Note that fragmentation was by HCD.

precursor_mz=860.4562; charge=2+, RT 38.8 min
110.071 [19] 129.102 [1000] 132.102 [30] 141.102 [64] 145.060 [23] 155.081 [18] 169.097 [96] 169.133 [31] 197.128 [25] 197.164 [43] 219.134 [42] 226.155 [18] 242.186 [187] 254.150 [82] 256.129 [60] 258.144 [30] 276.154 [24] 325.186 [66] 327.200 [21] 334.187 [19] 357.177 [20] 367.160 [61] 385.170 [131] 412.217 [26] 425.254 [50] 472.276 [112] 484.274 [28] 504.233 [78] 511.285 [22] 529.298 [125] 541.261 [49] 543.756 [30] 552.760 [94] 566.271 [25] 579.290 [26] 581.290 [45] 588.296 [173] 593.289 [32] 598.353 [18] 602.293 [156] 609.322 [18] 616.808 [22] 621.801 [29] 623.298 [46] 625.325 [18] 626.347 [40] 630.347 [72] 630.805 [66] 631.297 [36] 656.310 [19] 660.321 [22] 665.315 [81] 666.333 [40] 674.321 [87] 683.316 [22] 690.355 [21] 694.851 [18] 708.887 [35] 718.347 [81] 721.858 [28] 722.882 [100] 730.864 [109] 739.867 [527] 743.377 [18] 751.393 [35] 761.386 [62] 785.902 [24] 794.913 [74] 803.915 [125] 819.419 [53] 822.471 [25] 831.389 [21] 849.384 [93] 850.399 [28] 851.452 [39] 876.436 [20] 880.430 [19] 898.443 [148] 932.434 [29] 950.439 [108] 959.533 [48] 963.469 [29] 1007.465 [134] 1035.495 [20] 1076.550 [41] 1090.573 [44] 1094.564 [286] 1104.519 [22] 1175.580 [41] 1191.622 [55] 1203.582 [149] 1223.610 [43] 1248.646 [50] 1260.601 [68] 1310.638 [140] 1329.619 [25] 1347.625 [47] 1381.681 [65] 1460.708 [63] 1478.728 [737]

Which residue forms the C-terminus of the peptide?
Leucine or isoleucine (L/I).

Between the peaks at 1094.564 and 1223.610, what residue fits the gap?
gap=129.046; residue=glutamate (E); residue mass=129.043

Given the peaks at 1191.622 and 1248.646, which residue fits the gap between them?
Spacing 57.024 -> glycine (G), residue mass 57.021.

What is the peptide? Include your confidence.
1. IKPASEPVHMTGPVGSL [99%]

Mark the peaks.
y1 (132.10), y2 (219.13), y3 (276.15), y5 (472.28), y6 (529.30), y7 (630.35), y8 (761.39), y9 (898.44), y11 (1094.56), y12 (1223.61), y13 (1310.64), y14 (1381.68), y15 (1478.73), y15^2+ (739.87), y16^2+ (803.92), b2 (242.19), b6 (626.35), b8 (822.47), b9 (959.53), b10 (1090.57), b11 (1191.62), b12 (1248.65), b14^2+ (722.88), b15^2+ (751.39), b16^2+ (794.91), y3-18 (258.14), y6-18 (511.29), y8-18 (743.38), y9-18 (880.43), y11-18 (1076.55), y15-18 (1460.71), y15-18^2+ (730.86), b6-17 (609.32), b16-18^2+ (785.90), a6 (598.35), parent-18^2+ (851.45), int. PA-28 (141.10), int. GS (145.06), int. GP (155.08), int. PA (169.10), int. PV-28 (169.13), int. PV (197.13), int. KP (226.16), int. GPV (254.15), int. PAS (256.13), int. PVH (334.19), int. PASE (385.17), int. PVHMT (566.27), int. PASEPV (581.29), int. PVHMTG (623.30), imm(H) (110.07)